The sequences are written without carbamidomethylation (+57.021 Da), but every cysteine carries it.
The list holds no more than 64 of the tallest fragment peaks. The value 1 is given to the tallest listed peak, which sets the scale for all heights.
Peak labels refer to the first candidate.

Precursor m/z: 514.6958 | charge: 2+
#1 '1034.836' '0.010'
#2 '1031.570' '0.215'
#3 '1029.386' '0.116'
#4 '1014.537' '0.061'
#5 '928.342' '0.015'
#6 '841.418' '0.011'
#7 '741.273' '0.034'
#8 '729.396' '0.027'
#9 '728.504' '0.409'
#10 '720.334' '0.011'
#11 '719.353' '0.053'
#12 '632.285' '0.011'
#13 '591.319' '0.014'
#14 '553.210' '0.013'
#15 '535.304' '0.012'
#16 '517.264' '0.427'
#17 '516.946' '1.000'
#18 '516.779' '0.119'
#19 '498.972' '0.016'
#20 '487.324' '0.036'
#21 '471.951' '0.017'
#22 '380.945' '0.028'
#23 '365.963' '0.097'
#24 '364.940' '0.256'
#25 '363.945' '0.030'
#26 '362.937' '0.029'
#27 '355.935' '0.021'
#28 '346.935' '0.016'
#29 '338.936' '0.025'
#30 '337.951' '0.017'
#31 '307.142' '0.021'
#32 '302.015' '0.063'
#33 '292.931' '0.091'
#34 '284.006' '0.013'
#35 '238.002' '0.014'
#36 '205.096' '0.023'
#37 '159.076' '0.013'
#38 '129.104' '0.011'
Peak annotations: [(307.142, "y2 +CK"), (553.210, "y4 +MD"), (741.273, "y6 +GM"), (159.076, "b2 +TG"), (129.104, "y1-H2O")]
Top hit: TGEGMMDCK (strong)
Modified residues: only the fixed ones | Chemical formula: C38H65N11O16S3 | Theoretical neutral mass: 1027.3773 Da | Error: -0.2 ppm | Matched intensity: 3% | Cleavages seen: 4 of 8 | Neutral mass: 1027.377 Da | Order not shown by the fragments: T1-G2, G4-M5, M6-D7, C8-K9

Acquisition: The origin of the sample is Pseudomonas fluorescens. Sample conditions: material: cells; medium: BHI broth; time: 24 h growth; extract: whole-cell lysate, tryptic digest. Enzyme used for proteolysis: trypsin. Measured on TripleTOF 6600.